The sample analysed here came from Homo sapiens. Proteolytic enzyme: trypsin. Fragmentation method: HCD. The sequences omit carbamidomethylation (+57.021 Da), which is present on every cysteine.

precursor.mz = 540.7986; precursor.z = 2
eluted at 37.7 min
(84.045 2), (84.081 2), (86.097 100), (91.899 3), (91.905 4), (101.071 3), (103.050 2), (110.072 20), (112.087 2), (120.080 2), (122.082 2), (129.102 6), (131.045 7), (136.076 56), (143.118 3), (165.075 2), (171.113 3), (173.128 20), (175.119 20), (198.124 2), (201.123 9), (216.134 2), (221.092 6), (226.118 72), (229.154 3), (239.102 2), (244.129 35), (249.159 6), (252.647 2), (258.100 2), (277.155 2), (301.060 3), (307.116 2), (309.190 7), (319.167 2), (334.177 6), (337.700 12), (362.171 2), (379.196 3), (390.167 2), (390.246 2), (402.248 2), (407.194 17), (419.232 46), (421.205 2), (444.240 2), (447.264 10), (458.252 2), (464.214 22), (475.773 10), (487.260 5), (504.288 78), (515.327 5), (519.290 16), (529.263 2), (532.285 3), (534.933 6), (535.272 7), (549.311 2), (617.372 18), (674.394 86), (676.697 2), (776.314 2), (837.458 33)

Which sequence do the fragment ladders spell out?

Given a precursor m/z of 540.7986 and a charge of 2+, the neutral mass equals 1079.583 Da.

The y ions, taken from the C-terminus, build up from water plus a proton (19.018):
y1 175.119: +156.101 = R
y3 390.246: +215.127 = a gap that could be K + S
y4 447.264: +57.018 = G
y5 504.288: +57.024 = G
y6 617.372: +113.084 = L/I
y7 674.394: +57.022 = G
y8 837.458: +163.064 = Y
From the last y ion to the intact peptide (MH+): 243.13 = a gap that could be D + K, or R + S

b series read N-terminus first; origin at a proton (1.007):
b1 131.045: +130.038 = S with the terminal +43.01
b2 244.129: +113.084 = L/I
b3 407.194: +163.065 = Y
b4 464.214: +57.020 = G

Partial sequence: (+43.01)-SLYGLGG<215.127>R. Mass does not tell L from I, so L stands for either.

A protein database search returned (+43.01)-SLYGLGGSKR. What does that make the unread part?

215.127 Da is SK, whose residues add up to 215.127.
Whole peptide: calculated 1079.572 Da, measured 1079.583.

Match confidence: 90%
Fragment matches:
84.081	immonium K-17
86.097	immonium L/I
103.050	a1
112.087	immonium R-17
131.045	b1
136.076	immonium Y
143.118	internal-GL-28
171.113	internal-GL
175.119	y1
216.134	a2
221.092	internal-YG
226.118	b2-18
244.129	b2
249.159	internal-LY-28
252.647	y5^2+
277.155	internal-LY
309.190	y6^2+
334.177	internal-LYG
337.700	y7^2+
379.196	a3
390.246	y3
407.194	b3
419.232	y8^2+
447.264	y4
464.214	b4
475.773	y9^2+
487.260	y5-17
504.288	y5
532.285	p-17^2+
617.372	y6
674.394	y7
837.458	y8